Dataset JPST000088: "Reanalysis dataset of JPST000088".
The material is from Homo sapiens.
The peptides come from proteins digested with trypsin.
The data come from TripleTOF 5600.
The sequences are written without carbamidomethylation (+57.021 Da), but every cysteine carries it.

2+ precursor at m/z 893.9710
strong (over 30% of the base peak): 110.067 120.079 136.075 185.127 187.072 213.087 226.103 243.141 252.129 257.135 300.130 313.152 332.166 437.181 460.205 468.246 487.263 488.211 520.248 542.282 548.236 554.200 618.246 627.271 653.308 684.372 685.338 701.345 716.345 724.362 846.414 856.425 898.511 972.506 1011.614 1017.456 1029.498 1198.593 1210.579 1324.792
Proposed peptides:
#1 GEEFALEITIFNYLK, tentative
Neutral mass: 1785.927 Da
Fragment ions: imm(F) (120.079) | imm(Y) (136.075) | b2 (187.072) | y5 (684.372) | y7 (898.511)